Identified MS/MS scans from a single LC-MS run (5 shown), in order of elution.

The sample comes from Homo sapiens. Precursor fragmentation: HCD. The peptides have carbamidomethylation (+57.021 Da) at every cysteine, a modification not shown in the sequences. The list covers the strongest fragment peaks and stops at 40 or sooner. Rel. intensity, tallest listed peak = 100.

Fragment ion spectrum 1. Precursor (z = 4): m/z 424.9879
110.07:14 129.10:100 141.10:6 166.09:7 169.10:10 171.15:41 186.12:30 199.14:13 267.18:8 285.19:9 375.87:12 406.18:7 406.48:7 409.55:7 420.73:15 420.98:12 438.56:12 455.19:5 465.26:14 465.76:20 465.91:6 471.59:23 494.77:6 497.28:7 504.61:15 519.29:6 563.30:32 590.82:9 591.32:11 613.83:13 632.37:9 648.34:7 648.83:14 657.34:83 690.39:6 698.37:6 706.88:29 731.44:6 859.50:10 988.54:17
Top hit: GKVVSTHEQVLRTKN(+0.98) (confidence 99%)
Modified residues: deamidation on N15
Matched intensity: 70%
Bond coverage: 10 of 14
Protein: Keratin, type I cytoskeletal 14 (KRT14, P02533)
Order taken from the database: G1-K2, R12-N15
Identified fragments: 110.07 immonium H, 169.10 b2-NH3, 171.15 int(VV-CO), 186.12 b2, 199.14 int(VV), 267.18 b3-H2O, 285.19 b3, 375.87 y9+++, 409.55 y10+++, 420.73 parent-NH3++++, 420.98 parent-NH3++++ isotope, 438.56 y11+++, 455.19 int(STHE), 471.59 y12+++, 494.77 y8++, 504.61 y13+++, 519.29 y4, 563.30 y9++, 613.83 y10++, 632.37 y5, 648.34 y11-H2O++, 648.83 y11-NH3++, 657.34 y11++, 698.37 y12-NH3++, 706.88 y12++, 731.44 y6, 859.50 y7, 988.54 y8

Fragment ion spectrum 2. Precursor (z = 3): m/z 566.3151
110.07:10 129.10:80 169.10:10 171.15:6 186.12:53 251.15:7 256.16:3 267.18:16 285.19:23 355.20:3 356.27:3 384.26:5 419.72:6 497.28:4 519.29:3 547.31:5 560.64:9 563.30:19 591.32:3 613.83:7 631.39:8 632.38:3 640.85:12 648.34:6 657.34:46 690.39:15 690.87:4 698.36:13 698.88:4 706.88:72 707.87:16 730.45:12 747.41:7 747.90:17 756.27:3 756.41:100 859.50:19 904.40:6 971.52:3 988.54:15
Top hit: GKVVSTHEQ(+0.98)VLRTKN (confidence 95%)
Modified residues: deamidation on Q9
Matched intensity: 74%
Bond coverage: 10 of 14
Protein: Keratin, type I cytoskeletal 14 (KRT14, P02533)
Order taken from the database: L11-N15
Identified fragments: 110.07 immonium H, 169.10 b2-NH3, 186.12 b2, 267.18 b3-H2O, 285.19 b3, 355.20 b7++, 356.27 a4, 384.26 b4, 419.72 b8++, 547.31 y14+++, 560.64 parent-NH3+++, 563.30 y9++, 613.83 y10++, 631.39 y5, 648.34 y11-H2O++, 657.34 y11++, 698.36 y12-NH3++, 706.88 y12++, 730.45 y6, 747.41 y13-H2O++, 747.90 y13-NH3++, 756.41 y13++, 859.50 y7, 988.54 y8

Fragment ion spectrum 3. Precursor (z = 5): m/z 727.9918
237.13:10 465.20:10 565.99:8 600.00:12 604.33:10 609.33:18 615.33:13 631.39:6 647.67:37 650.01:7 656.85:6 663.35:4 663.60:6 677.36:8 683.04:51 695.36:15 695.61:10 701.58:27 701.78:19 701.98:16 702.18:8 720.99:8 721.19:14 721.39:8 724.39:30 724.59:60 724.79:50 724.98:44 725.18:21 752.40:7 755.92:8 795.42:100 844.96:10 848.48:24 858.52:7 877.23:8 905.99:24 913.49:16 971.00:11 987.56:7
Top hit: VTSSSRQIRTKVMDVHDGKVVSTHEQVLRTKN (confidence 90%)
Modified residues: none
Matched intensity: 76%
Bond coverage: 10 of 31
Protein: Keratin, type I cytoskeletal 14 (KRT14, P02533)
Order taken from the database: V1-M13, G18-K19, S22-H24, Q26-V27, L28-N32
Identified fragments: 237.13 int(VH), 565.99 y15+++, 604.33 y16+++, 609.33 b16+++, 631.39 y5, 647.67 b17+++, 650.01 y17+++, 656.85 y11++, 683.04 y18+++, 721.39 y19+++, 724.39 parent-H2O^5, 724.59 parent-NH3^5, 724.79 parent-NH3^5 isotope, 724.98 parent-NH3^5 2nd isotope, 725.18 parent-NH3^5 3rd isotope, 755.92 y13++, 795.42 b14++, 844.96 b15++, 848.48 y15++, 858.52 y7, 905.99 y16++, 913.49 b16++, 971.00 b17++, 987.56 y8

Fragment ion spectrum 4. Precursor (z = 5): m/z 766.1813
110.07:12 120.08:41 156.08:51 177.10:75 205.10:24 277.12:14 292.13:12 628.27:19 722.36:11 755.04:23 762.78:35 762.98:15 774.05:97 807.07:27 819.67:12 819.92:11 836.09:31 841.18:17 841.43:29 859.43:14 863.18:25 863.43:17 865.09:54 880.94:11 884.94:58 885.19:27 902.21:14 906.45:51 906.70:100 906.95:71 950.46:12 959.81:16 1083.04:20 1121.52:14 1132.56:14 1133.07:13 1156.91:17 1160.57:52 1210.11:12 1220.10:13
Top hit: GFSSSSGRAIGGGLSSVGGGSSTIKYTTTSSSSRKSYKH (confidence 90%)
Modified residues: none
Matched intensity: 52%
Bond coverage: 11 of 38
Order taken from the database: G1-F2, S4-I10, G19-I24, K25-K38
Identified fragments: 110.07 immonium H, 120.08 immonium F, 156.08 y1, 177.10 a2, 205.10 b2, 292.13 b3, 755.04 y21+++, 762.78 parent-NH3^5, 762.98 parent-NH3^5 isotope, 774.05 y22+++, 807.07 y23+++, 836.09 y24+++, 865.09 y25+++, 880.94 y15++, 950.46 b10, 959.81 y29+++, 1121.52 b13, 1160.57 y22++, 1210.11 y23++

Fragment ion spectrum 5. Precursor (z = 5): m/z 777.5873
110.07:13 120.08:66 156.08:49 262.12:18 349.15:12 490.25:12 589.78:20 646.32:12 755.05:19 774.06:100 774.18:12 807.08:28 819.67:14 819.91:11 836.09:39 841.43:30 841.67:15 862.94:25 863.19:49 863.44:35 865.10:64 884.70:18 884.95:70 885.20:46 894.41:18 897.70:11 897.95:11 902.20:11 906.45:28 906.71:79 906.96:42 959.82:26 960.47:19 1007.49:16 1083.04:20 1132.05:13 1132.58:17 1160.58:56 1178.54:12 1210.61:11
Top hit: GGFSSSSGRAIGGGLSSVGGGSSTIKYTTTSSSSRKSYKH (confidence 90%)
Modified residues: none
Matched intensity: 51%
Bond coverage: 11 of 39
Order taken from the database: G1-F3, S5-A10, G20-K39
Identified fragments: 110.07 immonium H, 120.08 immonium F, 156.08 y1, 262.12 b3, 349.15 b4, 589.78 b14++, 646.32 b15++, 755.05 y21+++, 774.06 y22+++, 774.18 parent-NH3^5, 807.08 y23+++, 836.09 y24+++, 865.10 y25+++, 894.41 b10, 959.82 y29+++, 1007.49 b11, 1132.05 y21++, 1160.58 y22++, 1178.54 b14